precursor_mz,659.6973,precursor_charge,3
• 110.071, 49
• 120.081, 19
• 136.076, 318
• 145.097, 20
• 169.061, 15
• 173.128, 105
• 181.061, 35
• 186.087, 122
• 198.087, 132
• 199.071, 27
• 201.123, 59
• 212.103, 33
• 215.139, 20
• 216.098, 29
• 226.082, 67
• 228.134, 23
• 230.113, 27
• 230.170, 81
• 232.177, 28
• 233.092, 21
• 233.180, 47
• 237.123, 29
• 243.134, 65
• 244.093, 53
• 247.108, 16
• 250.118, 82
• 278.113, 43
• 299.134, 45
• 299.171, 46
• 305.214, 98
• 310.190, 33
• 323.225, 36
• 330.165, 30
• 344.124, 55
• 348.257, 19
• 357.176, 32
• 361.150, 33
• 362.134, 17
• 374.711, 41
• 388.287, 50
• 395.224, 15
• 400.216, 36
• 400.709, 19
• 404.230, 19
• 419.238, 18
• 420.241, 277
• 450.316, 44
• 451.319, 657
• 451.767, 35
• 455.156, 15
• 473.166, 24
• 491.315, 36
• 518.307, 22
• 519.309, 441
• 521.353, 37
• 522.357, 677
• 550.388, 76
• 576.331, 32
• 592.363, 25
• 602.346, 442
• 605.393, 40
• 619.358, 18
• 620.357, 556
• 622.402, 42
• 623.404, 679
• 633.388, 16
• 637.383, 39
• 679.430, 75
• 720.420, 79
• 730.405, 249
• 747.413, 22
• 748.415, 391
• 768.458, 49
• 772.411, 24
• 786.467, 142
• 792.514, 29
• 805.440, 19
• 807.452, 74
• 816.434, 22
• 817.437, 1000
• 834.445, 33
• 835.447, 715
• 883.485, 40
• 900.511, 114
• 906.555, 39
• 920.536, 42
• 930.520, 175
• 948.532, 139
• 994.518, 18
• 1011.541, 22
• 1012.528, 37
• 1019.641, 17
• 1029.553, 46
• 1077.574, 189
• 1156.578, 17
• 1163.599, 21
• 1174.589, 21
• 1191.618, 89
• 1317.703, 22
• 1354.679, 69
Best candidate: (+304.21)-DVTQSLENYTAK(+304.21)
P(correct): 0.99
Lower-ranked matches: -
Molecular formula: C74[13C]14H143N17[15N]4O29 | Theoretical neutral mass: 1976.0712 Da | Matched intensity: 83% | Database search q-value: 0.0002 | Precursor neutral mass: 1976.070 Da | Residues whose order the peaks leave open: none
Interpreted peaks:
y1 +K(+304.21): 451.32
y2 +A: 522.36
y3 +T: 623.40
y4 +Y: 786.47
y5 +N: 900.51
y6 +E: 1029.55
b1 +(+304.21)-D: 420.24
b2 +V: 519.31
b3 +T: 620.36
b4 +Q: 748.42
b5 +S: 835.45
b6 +L: 948.53
b7 +E: 1077.57
b8 +N: 1191.62
b9 +Y: 1354.68
y3-H2O: 605.39
y4-H2O: 768.46
y5-NH3: 883.49
y6-H2O: 1011.54
y6-NH3: 1012.53
b3-H2O: 602.35
b4-H2O: 730.41
b5-H2O: 817.44
b6-H2O: 930.52
b8-NH3: 1174.59
a2: 491.32
a3: 592.36
a4: 720.42
a5: 807.45
a6: 920.54
internal VT-CO: 173.13
internal QS-H2O: 198.09
internal VT: 201.12
internal TQ-H2O: 212.10
internal LE-CO: 215.14
internal QS: 216.10
internal EN-H2O: 226.08
internal TQ: 230.11
internal LE: 243.13
internal EN: 244.09
internal NY-CO: 250.12
internal NY: 278.11
internal SLE: 330.17
internal LEN: 357.18
imm Y: 136.08
tag ion: 305.21

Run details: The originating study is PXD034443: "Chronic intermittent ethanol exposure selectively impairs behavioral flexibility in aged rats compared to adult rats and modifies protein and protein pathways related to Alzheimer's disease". Species: Rattus norvegicus. Recorded for this sample: material: hippocampus; time: aged (70 weeks old at start); tmt mix: ethanol gavage and water gavage rats; fraction: 24. Proteins were subjected to digestion with trypsin. The instrument in this experiment was Q Exactive HF.